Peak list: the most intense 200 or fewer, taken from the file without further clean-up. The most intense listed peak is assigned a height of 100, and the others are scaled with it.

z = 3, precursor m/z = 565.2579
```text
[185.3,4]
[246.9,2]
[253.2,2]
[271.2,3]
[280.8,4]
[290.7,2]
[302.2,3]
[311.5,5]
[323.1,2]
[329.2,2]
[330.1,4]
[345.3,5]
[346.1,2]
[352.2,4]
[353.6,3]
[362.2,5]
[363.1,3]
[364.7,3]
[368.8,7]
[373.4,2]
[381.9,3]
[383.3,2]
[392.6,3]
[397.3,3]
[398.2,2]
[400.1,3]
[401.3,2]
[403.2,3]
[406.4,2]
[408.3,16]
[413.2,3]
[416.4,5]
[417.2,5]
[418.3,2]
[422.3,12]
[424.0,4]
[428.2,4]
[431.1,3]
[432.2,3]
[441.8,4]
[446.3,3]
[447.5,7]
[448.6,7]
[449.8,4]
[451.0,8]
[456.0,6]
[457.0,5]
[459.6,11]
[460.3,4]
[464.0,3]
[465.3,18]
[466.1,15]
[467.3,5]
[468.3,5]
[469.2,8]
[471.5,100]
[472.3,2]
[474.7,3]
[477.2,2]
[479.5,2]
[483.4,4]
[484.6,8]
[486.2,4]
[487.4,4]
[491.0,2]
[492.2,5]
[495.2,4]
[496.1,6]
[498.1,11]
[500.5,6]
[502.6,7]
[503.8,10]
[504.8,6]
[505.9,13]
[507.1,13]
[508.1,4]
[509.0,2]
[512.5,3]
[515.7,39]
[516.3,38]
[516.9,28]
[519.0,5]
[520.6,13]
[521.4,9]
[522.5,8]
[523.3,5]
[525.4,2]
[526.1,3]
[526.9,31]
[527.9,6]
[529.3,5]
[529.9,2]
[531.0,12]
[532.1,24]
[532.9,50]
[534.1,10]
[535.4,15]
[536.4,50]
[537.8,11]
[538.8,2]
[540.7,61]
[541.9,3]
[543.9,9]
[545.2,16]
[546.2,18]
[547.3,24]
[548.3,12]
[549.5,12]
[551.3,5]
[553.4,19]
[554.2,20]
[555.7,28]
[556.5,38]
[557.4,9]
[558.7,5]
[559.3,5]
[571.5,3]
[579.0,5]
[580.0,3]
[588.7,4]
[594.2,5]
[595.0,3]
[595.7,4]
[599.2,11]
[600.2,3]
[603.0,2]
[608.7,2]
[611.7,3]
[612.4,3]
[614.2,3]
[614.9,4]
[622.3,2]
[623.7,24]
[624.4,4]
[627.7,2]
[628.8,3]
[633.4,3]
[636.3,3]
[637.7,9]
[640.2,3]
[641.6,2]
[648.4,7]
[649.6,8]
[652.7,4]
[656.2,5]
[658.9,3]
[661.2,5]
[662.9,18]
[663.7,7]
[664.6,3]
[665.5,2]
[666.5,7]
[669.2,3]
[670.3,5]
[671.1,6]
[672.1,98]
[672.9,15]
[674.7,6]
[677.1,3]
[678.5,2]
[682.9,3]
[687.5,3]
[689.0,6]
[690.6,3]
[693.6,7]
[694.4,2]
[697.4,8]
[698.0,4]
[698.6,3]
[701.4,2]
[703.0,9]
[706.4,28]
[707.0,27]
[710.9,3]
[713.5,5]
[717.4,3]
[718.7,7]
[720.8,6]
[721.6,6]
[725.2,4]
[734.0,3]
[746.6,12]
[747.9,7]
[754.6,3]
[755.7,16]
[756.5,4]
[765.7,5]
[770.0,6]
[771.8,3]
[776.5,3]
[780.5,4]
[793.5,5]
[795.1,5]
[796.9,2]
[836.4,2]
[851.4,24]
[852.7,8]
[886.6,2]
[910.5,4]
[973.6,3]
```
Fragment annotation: {"851.4": "y8+", "623.7": "y12++", "672.1": "y13++ +P", "422.3": "b8++", "706.4": "b7+ or y14-H2O++", "532.9": "prec-H3PO4+++"}
Best hit: S[Phospho]PSPLSGHGSQSFPTK
Confidence in the match: 60%
Alternatives: SPS[Phospho]PLSGHGSQSFPTK (confidence 40%)
From protein: Microtubule-associated serine/threonine-protein kinase 2 (Mast2, Q60592); Organism: Mus musculus

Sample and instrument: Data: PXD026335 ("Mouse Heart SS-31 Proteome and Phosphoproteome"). organism=Mus musculus. Sample details: material: heart; extract: phosphopeptide enrichment (Fe-IMAC); method: LTQ Orbitrap Velos, CID ion trap MS/MS. Protein cleavage by trypsin. Note that fragmentation was by CID. Expect fragment mass errors of up to 0.5 m/z.